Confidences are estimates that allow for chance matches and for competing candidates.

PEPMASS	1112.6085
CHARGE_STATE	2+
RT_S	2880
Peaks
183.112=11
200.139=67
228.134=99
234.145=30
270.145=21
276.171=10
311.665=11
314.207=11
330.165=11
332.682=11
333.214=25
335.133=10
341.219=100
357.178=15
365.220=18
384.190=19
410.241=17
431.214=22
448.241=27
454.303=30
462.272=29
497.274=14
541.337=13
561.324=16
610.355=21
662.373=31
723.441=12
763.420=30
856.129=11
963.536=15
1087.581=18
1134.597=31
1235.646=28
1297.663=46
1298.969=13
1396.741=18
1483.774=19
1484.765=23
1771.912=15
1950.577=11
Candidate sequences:
* NILLSSLSVYGNSLTTLDVSK, probability 0.99
Modifications: none | Theoretical neutral mass: 2223.1998 Da | Matched intensity: 72% | Bond coverage: 15 of 20 | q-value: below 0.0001 | Source protein: Secretion system C-terminal sorting domain-containing protein (Fjoh_1188, A5FKP5) | Residues: 1016-1036 | Species: Flavobacterium johnsoniae | Observed mass: 2223.202 Da | Order not shown by the fragments: N1-I2, S6-L7, G11-N12, S13-L14, S20-K21
Peak labels: 234.145 [y(2)+], 333.214 [y(3)+], 448.241 [y(4)+], 561.324 [y(5)+], 662.373 [y(6)+], 763.420 [y(7)+], 963.536 [y(9)+], 1134.597 [y(11)+], 1297.663 [y(12)+], 1396.741 [y(13)+], 1483.774 [y(14)+], 228.134 [b(2)+], 341.219 [b(3)+], 454.303 [b(4)+], 541.337 [b(5)+], 431.214 [y(4)-NH3+], 610.355 [b(6)-H2O+], 723.441 [b(7)-H2O+], 200.139 [a(2)+], 314.207 [internal LLS], 330.165 [internal TLD], 335.133 [internal YGN], 1484.765 [y(14)+ isotope]

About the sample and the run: The sample comes from Flavobacterium johnsoniae UW101. Protease: trypsin. Acquired on Orbitrap Fusion Lumos.